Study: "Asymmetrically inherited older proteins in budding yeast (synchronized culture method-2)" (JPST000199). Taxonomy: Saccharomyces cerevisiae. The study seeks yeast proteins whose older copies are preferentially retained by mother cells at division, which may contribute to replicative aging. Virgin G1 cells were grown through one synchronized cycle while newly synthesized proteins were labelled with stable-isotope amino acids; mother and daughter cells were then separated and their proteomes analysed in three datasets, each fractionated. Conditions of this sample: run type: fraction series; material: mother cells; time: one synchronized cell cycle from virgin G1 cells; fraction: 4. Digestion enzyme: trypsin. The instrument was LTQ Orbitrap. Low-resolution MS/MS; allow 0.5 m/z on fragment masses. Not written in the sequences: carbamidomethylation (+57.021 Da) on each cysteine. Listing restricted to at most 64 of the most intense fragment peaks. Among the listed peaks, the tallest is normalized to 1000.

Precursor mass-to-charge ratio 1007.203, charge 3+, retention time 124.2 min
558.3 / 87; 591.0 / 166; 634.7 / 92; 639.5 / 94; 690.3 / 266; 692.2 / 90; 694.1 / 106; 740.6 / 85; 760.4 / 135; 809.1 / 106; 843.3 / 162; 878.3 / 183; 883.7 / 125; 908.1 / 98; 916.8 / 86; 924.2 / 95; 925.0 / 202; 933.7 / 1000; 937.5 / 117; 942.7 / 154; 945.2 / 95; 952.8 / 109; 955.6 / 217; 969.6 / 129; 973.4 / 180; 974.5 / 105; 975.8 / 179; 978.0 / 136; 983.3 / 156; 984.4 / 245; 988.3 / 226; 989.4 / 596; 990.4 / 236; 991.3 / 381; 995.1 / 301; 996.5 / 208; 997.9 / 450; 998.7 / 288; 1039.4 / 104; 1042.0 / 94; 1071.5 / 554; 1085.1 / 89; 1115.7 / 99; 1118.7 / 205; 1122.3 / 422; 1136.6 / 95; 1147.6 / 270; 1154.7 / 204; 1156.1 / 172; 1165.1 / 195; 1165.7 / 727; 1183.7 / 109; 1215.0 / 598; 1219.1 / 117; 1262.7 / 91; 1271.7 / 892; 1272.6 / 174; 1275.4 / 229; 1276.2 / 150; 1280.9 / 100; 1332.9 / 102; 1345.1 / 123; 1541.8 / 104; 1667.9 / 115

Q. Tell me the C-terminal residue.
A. It is lysine (K).

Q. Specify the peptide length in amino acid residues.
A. It contains 27 residues.

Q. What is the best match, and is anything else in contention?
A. {"DNTFIVSTLYPTSTDVHVFEVALPLIK": 0.99}

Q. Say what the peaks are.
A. 740.6 is y13^2, 1667.9 is y15, 933.7 is y17^2, 1071.5 is y19^2, 1122.3 is y20^2, 1165.7 is y21^2, 1215.0 is y22^2, 1271.7 is y23^2, 1345.1 is y24^2, 690.3 is b6, 878.3 is b8, 991.3 is b9, 1154.7 is b10, 996.5 is b18^2, 1183.7 is b21^2, 1219.1 is b22^2, 760.4 is b7-17, 973.4 is b9-18, 937.5 is b17-18^2, 974.5 is b9-18 isotope

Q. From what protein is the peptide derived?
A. tRNA-aminoacylation cofactor ARC1 (ARC1, P46672), residues 53 to 79.

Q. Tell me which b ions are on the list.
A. b6, b8, b9, b10, b18, b21 and b22.

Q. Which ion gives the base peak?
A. At m/z 933.7: y17^2, corresponding to the last 17 residues (PTSTDVHVFEVALPLIK), charge 2+.

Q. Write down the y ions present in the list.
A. y13, y15, y17, y19, y20, y21, y22, y23 and y24.